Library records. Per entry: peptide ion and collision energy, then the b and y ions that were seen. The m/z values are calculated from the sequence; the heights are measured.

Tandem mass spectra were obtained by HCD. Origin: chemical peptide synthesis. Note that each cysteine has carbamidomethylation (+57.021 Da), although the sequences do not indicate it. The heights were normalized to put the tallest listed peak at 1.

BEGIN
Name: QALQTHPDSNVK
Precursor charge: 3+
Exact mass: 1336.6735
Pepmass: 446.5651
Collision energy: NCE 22
mz,rel. int.,label
147.113,0.13,y1
200.103,0.07,b2
313.187,0.14,b3
330.172,0.21,y6^2
398.701,0.10,y7^2
449.225,1.00,y8^2
513.254,0.63,y9^2
562.283,0.08,y5
569.796,0.82,y10^2
596.291,0.05,b11^2
605.315,0.20,y11^2
659.336,0.39,y6
END

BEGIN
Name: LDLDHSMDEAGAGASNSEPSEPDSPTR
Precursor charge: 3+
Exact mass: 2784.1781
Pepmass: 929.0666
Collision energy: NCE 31
mz,rel. int.,label
175.119,0.05,y1
229.118,0.02,b2
336.669,0.03,y6^2
373.219,0.11,y3
460.251,0.29,y4
493.233,0.25,y9^2
564.237,0.03,b10^2
575.278,0.03,y5
592.748,0.09,b11^2
594.288,0.07,b5
628.267,0.05,b12^2
656.777,0.10,b13^2
672.331,0.53,y6
681.320,0.05,b6
801.374,0.07,y7
812.361,0.06,b7
836.349,0.05,b17^2
888.406,0.13,y8
927.388,0.10,b8
985.458,1.00,y9
1056.430,0.09,b9
1057.434,0.04,b21^2
1114.501,0.12,y10
1127.467,0.14,b10
1184.489,0.13,b11
1201.533,0.13,y11
1255.517,0.13,b25^2
1255.526,0.13,b12
1312.547,0.08,b13
1315.576,0.06,y12
1383.584,0.09,b14
1402.608,0.07,y13
1470.617,0.04,b15
1530.667,0.03,y15
1800.734,0.03,b18
END

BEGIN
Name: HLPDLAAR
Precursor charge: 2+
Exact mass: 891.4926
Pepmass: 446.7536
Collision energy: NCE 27
mz,rel. int.,label
175.119,0.02,y1
246.156,0.01,y2
251.150,0.53,b2
317.193,0.01,y3
321.682,0.02,y6^2
378.224,0.01,y7^2
430.277,0.11,y4
463.230,0.01,b4
545.304,0.01,y5
576.314,0.01,b5
642.357,1.00,y6
647.351,0.01,b6
718.388,0.01,b7
755.441,0.07,y7
END